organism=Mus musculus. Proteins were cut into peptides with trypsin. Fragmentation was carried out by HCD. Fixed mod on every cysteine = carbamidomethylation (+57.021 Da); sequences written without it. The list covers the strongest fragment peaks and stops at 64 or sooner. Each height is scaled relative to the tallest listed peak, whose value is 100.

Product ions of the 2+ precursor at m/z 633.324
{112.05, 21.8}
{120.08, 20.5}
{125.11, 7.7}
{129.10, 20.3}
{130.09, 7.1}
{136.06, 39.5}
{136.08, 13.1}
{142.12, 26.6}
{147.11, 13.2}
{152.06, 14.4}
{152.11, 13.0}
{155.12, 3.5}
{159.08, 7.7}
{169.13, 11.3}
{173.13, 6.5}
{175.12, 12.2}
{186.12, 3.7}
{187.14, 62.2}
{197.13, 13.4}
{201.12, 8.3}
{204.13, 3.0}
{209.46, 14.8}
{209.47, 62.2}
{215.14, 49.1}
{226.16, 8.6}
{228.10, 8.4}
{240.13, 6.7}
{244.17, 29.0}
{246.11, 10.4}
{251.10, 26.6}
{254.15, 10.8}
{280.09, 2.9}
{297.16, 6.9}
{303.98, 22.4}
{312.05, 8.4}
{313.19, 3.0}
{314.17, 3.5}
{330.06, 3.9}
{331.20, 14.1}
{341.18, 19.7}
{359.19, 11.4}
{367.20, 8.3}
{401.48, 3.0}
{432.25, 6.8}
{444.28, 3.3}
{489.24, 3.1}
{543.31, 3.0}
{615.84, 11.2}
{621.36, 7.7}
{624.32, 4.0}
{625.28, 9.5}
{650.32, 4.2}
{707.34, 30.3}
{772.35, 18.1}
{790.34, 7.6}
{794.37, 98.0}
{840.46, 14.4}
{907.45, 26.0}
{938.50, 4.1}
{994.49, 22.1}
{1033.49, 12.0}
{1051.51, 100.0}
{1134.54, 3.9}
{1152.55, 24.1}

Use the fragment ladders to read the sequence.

The precursor at m/z 633.324 with charge 2+ has a neutral mass of 1264.633 Da.

y ions read from the C-terminal end; the starting point is water plus a proton (19.018):
y1 147.11: +128.09 = K
y2 244.17: +97.06 = P
y3 331.20: +87.03 = S
y4 432.25: +101.05 = T
y? 650.32: +218.07 = a gap that may be A + M(+15.99), or M + S (this step gives no order)
y? 707.34: +57.02 = G
y? 794.37: +87.03 = S
y? 907.45: +113.08 = L/I
y? 994.49: +87.04 = S
y? 1051.51: +57.02 = G
y? 1152.55: +101.04 = T
Going from the last y ion to the whole peptide (MH+): 113.09 = L/I

b series, read from the N-terminus, starting from a proton (1.007):
b2 215.14: +214.13 = a gap that may be L/I + T (this step gives no order)
b4 359.19: +144.05 = a gap that may be G + S (this step gives no order)

Combined: LTGSLSG[218.07]TSPK. These steps give only the mass of each gap. Each L may be isoleucine.

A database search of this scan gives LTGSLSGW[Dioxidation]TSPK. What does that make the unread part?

218.07: W[Dioxidation], 218.069 by calculation
The peptide's calculated mass is 1264.630 Da.

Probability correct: 0.90
Fragment annotation: {"y1-H2O": 129.10, "y1-NH3": 130.09, "y1": 147.11, "internal TG": 159.08, "internal SL-CO": 173.13, "a2": 187.14, "b2-H2O": 197.13, "internal SL": 201.12, "b2": 215.14, "y2-H2O": 226.16, "internal TGS-H2O": 228.10, "y2": 244.17, "internal TGS": 246.11, "b3-H2O": 254.15, "y3-H2O": 313.19, "y3-NH3": 314.17, "y3": 331.20, "b4-H2O": 341.18, "b4": 359.19, "y4": 432.25, "parent-H2O++": 624.32, "y5": 650.32, "y6": 707.34, "y7": 794.37, "y8": 907.45, "y9": 994.49, "y10-H2O": 1033.49, "y10": 1051.51, "y11-H2O": 1134.54, "y11": 1152.55}